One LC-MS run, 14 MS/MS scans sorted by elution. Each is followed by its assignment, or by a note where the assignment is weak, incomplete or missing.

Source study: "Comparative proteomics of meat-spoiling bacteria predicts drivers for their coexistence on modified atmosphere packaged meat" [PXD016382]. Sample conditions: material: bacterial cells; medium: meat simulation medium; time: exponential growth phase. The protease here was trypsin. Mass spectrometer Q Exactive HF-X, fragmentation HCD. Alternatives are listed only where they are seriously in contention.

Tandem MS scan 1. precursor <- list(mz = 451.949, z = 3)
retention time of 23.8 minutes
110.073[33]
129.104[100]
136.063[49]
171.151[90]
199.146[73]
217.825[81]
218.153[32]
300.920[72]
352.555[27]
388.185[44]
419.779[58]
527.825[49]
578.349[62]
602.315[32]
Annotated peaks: 129.10 is y1-H2O, 171.15 is a2, 199.15 is b2, 578.35 is y11++, 527.83 is y10++, 218.15 is y2
First choice: VVTPVKKPATN[Deamidated]AK
How sure: 0.80

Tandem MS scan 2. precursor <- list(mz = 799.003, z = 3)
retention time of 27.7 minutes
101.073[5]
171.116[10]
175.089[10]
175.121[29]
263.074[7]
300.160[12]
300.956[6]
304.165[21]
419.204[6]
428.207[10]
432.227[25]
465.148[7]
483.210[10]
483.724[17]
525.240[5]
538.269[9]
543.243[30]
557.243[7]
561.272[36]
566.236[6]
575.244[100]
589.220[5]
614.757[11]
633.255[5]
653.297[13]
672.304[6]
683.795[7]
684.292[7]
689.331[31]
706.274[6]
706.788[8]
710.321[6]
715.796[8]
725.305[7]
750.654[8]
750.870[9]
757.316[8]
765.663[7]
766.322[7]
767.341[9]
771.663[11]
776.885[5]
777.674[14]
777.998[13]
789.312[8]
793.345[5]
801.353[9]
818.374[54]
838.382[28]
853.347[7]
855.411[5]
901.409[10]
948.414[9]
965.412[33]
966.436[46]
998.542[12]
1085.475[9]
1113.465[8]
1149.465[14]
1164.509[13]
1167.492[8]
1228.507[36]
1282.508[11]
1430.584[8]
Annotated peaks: 575.24 is y8-H2O++, 818.37 is y6, 966.44 is b10, 561.27 is y4, 1228.51 is b12, 689.33 is y5, 175.12 is y1, 838.38 is b9, 432.23 is y3, 304.17 is y2, 483.72 is b10++, 777.67 is precursor-CH4SO+++, 1149.47 is y8-H2O, 653.30 is b6, 1164.51 is b12-CH4SO, 300.16 is b3, 1282.51 is y9, 614.76 is b12++, 171.12 is b2, 538.27 is b5, 801.35 is y6-NH3, 1085.48 is a11, 767.34 is b8, 1113.47 is b11, 789.31 is b14++, 1167.49 is y8, 263.07 is M[Oxidation]D internal, 557.24 is b11++, 465.15 is DW[Dioxidation]M internal, 672.30 is y5-NH3, 706.27 is y10-H2O++, 710.32 is b7, 101.07 is Q immonium, 633.26 is y9-NH3++
First choice: IGETHDGGAQM[Oxidation]DW[Dioxidation]MEQEQER
How sure: 0.65
Competing matches: IGETHDGGAQM[Oxidation]DWM[Dioxidation]EQEQER (0.15); IGETHDGGAQMDW[Dioxidation]M[Oxidation]EQEQER (0.05)
The fragments leave the site open.

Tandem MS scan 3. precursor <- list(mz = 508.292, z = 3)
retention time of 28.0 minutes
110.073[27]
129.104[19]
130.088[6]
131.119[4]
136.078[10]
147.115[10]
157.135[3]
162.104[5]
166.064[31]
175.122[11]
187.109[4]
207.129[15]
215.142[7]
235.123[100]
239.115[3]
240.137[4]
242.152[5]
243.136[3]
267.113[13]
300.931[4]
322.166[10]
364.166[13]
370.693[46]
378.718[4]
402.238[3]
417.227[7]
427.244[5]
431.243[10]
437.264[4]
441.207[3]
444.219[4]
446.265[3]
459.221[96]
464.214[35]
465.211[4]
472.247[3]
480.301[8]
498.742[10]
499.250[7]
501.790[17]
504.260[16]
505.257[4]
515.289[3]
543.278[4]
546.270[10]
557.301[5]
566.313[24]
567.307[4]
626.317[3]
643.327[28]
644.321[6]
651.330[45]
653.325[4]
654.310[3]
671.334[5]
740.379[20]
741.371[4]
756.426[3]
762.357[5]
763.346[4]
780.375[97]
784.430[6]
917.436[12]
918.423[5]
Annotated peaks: no ion series assigned
First choice: not identified

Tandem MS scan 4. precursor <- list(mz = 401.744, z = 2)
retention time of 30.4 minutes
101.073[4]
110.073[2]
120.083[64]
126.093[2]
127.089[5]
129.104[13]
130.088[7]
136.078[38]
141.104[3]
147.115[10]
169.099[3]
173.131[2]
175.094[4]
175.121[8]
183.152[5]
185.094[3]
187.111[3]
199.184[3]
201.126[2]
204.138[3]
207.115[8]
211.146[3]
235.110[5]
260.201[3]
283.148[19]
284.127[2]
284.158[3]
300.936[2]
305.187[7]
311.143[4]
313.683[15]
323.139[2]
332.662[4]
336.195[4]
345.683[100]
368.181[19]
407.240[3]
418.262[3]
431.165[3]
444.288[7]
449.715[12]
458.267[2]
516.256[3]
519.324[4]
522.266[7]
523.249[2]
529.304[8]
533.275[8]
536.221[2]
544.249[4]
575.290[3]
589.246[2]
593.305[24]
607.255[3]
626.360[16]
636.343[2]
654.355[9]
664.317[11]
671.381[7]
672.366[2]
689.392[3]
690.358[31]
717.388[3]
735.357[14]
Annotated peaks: 129.10 is y1-H2O, 147.12 is y1, 671.38 is y7-H2O, 305.19 is y3, 130.09 is y1-NH3, 336.20 is y7-H2O++, 519.32 is y5, 689.39 is y7, 204.14 is y2, 187.11 is y2-NH3, 173.13 is a2, 672.37 is y7-NH3, 201.13 is b2
First choice: IST[Dehydrated]TITGK
How sure: 0.35

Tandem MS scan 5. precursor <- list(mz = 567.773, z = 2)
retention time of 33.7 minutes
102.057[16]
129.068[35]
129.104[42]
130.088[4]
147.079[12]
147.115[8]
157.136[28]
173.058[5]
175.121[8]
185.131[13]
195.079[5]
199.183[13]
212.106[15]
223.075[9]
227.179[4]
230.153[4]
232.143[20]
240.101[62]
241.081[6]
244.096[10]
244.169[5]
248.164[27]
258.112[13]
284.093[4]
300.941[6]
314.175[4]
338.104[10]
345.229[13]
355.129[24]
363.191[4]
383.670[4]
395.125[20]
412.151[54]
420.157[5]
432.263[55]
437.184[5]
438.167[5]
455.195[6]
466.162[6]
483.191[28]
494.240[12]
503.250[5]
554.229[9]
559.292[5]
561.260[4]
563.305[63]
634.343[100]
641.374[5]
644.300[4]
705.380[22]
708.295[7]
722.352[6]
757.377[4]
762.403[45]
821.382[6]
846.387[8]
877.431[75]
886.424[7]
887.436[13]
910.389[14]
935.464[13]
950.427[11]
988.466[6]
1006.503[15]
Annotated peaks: 634.34 is y6, 877.43 is y9, 563.31 is y5, 240.10 is b2-H2O, 432.26 is y4, 412.15 is b4-H2O, 762.40 is y8, 129.07 is GA internal, 483.19 is b5-H2O, 355.13 is b3-H2O, 705.38 is y7, 232.14 is y2, 102.06 is a1, 345.23 is y3, 258.11 is b2, 494.24 is y10-H2O++, 244.10 is QN[Deamidated] internal, 554.23 is b6-H2O, 175.12 is y1, 988.47 is y10-NH3, 173.06 is N[Deamidated]G internal, 503.25 is y10++
First choice: EQN[Deamidated]GAAMSLGR
How sure: 0.99

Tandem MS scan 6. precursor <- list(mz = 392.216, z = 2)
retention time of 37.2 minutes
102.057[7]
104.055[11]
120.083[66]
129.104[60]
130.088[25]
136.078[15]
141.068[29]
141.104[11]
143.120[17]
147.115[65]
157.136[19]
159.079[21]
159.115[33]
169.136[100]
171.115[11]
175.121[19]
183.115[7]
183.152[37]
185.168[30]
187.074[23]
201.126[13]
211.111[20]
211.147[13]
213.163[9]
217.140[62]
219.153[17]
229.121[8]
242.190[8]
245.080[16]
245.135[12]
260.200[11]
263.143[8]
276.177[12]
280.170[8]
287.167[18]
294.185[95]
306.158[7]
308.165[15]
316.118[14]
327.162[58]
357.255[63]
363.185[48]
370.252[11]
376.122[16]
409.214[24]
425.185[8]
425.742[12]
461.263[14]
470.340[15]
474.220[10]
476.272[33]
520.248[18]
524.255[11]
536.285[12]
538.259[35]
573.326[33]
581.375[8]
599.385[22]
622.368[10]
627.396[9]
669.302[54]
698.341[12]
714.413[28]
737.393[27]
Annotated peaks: 327.16 is y6-NH3++, 363.19 is y3, 573.33 is y5, 476.27 is y4, 211.11 is b2, 175.12 is y1, 287.17 is y5++, 308.17 is b3, 104.06 is M immonium, 280.17 is a3, 183.12 is a2
First choice: IN[Ammonia-loss]PIGMR
How sure: 0.65

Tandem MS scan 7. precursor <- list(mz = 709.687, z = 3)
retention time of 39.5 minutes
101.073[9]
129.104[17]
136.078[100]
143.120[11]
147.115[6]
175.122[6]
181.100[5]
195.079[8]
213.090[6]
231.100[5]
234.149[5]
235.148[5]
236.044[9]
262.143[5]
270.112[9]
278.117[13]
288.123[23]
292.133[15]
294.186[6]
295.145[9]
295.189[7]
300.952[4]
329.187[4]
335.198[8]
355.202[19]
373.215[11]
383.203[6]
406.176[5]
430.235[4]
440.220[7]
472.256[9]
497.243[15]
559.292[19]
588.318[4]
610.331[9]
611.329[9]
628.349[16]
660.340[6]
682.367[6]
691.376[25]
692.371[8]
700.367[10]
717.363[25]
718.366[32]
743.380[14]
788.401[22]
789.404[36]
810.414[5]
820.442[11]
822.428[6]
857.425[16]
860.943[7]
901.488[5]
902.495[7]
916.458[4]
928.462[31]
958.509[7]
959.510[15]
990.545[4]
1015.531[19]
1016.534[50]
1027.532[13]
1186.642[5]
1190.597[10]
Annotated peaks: 136.08 is Y immonium, 928.46 is y7, 628.35 is y5, 1027.53 is y8, 611.33 is y5-H2O 13C, 610.33 is y5-H2O, 175.12 is y1, 383.20 is y6++
First choice: EKFGKDMFDVYHEPINR selected as M+2
How sure: 0.70

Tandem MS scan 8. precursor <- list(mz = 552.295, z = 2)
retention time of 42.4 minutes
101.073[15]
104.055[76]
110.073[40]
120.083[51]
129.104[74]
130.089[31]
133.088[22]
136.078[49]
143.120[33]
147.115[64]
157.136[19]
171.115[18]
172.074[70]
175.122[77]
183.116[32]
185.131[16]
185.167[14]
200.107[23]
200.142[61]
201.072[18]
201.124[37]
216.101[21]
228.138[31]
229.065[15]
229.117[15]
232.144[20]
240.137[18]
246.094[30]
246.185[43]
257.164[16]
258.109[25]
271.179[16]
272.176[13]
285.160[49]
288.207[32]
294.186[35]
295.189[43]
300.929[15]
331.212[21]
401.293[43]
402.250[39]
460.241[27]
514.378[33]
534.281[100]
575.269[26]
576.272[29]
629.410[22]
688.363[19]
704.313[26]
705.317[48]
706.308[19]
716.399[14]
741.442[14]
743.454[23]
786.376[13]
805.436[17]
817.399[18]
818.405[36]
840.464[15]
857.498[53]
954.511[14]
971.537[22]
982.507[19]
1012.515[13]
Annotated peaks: 175.12 is y1, 104.06 is M immonium, 857.50 is y7, 401.29 is y3, 514.38 is y4, 288.21 is y2, 246.09 is b2, 743.45 is y6, 971.54 is y8, 629.41 is y5, 271.18 is y2-NH3, 229.07 is b2-NH3, 840.46 is y7-NH3, 954.51 is y8-NH3
First choice: MNNNDILLR selected as M+1
How sure: 0.98

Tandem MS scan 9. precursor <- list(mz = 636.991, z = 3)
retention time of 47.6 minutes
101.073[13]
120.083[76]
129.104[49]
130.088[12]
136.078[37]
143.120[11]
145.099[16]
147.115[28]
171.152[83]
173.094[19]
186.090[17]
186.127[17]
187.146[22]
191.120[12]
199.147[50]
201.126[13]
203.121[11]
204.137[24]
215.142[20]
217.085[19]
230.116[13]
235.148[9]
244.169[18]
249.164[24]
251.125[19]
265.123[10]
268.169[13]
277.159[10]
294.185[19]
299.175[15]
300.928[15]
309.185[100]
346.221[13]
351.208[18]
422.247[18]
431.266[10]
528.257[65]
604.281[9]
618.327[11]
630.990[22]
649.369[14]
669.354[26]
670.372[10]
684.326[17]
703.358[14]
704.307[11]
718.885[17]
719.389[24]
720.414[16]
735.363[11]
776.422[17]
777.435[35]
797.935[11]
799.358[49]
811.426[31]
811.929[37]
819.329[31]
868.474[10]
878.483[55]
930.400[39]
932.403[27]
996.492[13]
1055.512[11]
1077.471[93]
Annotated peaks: 120.08 is F immonium, 878.48 is y9, 129.10 is y1-H2O, 136.08 is Y immonium, 777.44 is y8, 819.33 is b7, 147.12 is y1, 932.40 is b8, 630.99 is precursor-H2O+++, 294.19 is y2, 422.25 is y4, 351.21 is y3, 720.41 is y7, 299.18 is ANI internal, 649.37 is y6, 268.17 is y5++, 230.12 is TGA internal, 130.09 is y1-NH3, 735.36 is b14-H2O++, 704.31 is b6, 277.16 is y2-NH3, 265.12 is a2
First choice: EYGKED[Dehydrated]DLVTGANIAGFK
How sure: 0.30
Competing matches: EYGKEDD[Dehydrated]LVTGANIAGFK (0.25); EYGKE[Dehydrated]DDLVTGANIAGFK (0.15); E[Dehydrated]YGKEDDLVTGANIAGFK (0.15)
The fragments leave the site open.

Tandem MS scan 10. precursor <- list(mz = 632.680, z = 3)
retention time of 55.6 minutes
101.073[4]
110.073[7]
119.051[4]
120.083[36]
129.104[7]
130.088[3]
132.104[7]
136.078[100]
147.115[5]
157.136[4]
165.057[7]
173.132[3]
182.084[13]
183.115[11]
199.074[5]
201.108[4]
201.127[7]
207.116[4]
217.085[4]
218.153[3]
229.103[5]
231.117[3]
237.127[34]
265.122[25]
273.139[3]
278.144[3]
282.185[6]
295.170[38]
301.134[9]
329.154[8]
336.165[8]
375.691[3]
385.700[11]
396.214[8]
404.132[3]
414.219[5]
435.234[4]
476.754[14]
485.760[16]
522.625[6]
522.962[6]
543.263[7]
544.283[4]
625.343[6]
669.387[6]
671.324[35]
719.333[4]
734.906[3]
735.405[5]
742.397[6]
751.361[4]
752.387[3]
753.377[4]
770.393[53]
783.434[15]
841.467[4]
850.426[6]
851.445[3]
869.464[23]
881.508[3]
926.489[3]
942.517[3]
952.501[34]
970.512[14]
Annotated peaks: 136.08 is Y immonium, 120.08 is F immonium, 783.43 is y13++, 129.10 is y1-H2O, 201.13 is y2-NH3, 522.96 is y13+++ 13C, 625.34 is y5, 669.39 is y11++, 522.63 is y13+++, 199.07 is b2-H2O, 147.12 is y1, 735.41 is y12++ 13C, 101.07 is Q immonium, 217.09 is b2, 734.91 is y12++, 218.15 is y2, 130.09 is y1-NH3, 881.51 is y7
First choice: ESIPMLETLKQPFYAK selected as M+1
How sure: 0.90

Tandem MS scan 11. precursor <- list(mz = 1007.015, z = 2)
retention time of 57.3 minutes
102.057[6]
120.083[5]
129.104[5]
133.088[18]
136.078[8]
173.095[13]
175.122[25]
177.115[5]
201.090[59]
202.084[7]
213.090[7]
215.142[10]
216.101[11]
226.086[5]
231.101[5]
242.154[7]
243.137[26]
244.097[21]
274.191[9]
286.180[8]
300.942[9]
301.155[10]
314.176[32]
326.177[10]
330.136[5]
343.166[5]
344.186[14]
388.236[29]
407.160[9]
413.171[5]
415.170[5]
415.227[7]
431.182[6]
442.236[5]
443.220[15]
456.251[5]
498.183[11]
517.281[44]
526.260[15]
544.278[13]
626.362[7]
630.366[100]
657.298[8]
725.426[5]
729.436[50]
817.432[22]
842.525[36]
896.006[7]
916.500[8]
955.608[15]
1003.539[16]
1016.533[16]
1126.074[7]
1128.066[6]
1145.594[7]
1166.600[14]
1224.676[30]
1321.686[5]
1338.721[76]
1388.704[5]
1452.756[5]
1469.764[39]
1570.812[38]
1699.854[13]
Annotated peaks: 630.37 is y5, 1338.72 is y12, 201.09 is b2, 729.44 is y6, 517.28 is y4, 1469.76 is y13, 1570.81 is y14, 842.53 is y7, 314.18 is b3, 1224.68 is y11, 388.24 is y3, 243.14 is EI internal, 175.12 is y1, 244.10 is EN internal, 526.26 is b5-H2O, 955.61 is y8, 443.22 is b4, 344.19 is IET internal, 1699.85 is y15, 173.10 is a2, 216.10 is EN-CO internal, 215.14 is EI-CO internal, 326.18 is IET-H2O internal, 274.19 is y2, 657.30 is b6-H2O, 286.18 is a3, 213.09 is ET-H2O internal, 415.23 is a4, 102.06 is E immonium, 1321.69 is y12-NH3, 343.17 is ENV internal, 226.09 is EN-H2O internal, 456.25 is VLEN internal, 231.10 is ET internal
First choice: AEIETMND[Dehydrated]GDILVLENVR
How sure: 0.45
Competing matches: AEIETMNDGD[Dehydrated]ILVLENVR (0.45)
The fragments leave the site open.

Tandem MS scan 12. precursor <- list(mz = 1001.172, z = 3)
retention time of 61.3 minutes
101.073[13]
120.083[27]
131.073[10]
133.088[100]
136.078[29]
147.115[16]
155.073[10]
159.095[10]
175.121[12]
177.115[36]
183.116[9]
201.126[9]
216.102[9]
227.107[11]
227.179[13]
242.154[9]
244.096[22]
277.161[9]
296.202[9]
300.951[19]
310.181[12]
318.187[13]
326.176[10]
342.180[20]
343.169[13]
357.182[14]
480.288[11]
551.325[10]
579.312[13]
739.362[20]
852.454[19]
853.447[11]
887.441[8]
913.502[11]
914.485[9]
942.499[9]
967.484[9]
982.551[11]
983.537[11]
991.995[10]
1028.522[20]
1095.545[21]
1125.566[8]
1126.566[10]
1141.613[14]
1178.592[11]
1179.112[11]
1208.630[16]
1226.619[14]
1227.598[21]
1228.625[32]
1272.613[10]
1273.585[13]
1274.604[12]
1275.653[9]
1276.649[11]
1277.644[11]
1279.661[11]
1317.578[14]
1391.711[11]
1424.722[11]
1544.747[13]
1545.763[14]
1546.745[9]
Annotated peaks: 1228.63 is y11, 136.08 is Y immonium, 120.08 is F immonium, 1095.55 is b9, 739.36 is b6, 1028.52 is y9, 852.45 is b7, 1208.63 is b10, 147.12 is y1, 357.18 is LDQ internal, 1141.61 is y10, 101.07 is Q immonium, 310.18 is y2, 913.50 is y8, 1179.11 is y21-NH3++, 1279.66 is b11, 480.29 is y4, 1391.71 is y12, 551.33 is y5, 967.48 is b8, 242.15 is AGL internal, 887.44 is y16-H2O++
First choice: HQLSC[Carbamidomethyl]LLDQIASQNYSLDFNTAGLYK selected as M+2
How sure: 0.80
Competing matches: HQLSC[Carbamidomethyl]LLDQIASQN[Deamidated]YSLDFNTAGLYK selected as M+1 (0.15)
Either deamidation, or the instrument picked a heavier isotope.

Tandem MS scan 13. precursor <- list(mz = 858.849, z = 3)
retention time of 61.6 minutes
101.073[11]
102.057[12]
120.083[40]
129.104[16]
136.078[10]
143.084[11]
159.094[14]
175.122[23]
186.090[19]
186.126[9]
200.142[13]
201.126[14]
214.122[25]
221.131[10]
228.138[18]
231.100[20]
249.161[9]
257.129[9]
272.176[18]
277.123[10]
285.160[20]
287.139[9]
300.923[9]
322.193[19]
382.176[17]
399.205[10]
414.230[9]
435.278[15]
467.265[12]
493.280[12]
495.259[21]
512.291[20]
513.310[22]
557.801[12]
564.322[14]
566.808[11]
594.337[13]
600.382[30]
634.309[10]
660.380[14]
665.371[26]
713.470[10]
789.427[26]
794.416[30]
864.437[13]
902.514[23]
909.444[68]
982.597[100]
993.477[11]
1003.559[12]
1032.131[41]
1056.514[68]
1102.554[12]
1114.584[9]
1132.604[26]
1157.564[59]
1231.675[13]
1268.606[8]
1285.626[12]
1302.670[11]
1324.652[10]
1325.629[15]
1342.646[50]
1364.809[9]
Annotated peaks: 982.60 is y20++, 1032.13 is y21++, 600.38 is y6, 214.12 is b3, 495.26 is b6-NH3, 512.29 is b6, 285.16 is b4, 382.18 is b5-NH3, 129.10 is y1-H2O, 594.34 is b7-NH3, 143.08 is b2, 713.47 is y7, 399.21 is b5, 186.13 is a3, 257.13 is AAN internal
First choice: AAAANIVPNTTGAAK[Carbamidomethyl]AIGLVLPSLVGK
How sure: 0.30

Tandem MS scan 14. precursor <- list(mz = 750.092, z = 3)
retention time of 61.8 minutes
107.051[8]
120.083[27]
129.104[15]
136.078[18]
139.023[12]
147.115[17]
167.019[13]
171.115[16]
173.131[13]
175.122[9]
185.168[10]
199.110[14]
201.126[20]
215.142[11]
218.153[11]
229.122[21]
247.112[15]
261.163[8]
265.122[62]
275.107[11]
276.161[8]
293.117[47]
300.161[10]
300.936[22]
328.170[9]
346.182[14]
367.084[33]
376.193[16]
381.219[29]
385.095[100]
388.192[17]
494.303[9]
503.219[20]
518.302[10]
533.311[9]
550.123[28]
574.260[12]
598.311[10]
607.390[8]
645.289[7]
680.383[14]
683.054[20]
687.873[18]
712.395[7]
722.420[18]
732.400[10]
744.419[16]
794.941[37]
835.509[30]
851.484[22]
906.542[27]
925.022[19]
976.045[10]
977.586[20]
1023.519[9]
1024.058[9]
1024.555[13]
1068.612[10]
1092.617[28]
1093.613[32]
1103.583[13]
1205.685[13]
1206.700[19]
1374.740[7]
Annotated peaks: 794.94 is y14++, 381.22 is b4-H2O, 120.08 is F immonium, 851.48 is y15++, 683.05 is y18+++, 201.13 is b2, 925.02 is y16++, 687.87 is y12++, 744.42 is y13++, 346.18 is PTF internal, 173.13 is a2, 1103.58 is y9, 518.30 is y4, 175.12 is y1, 328.17 is PTF-H2O internal, 1374.74 is y12
First choice: LSPTFITLSAINDEVKETIR selected as M+1
How sure: 0.90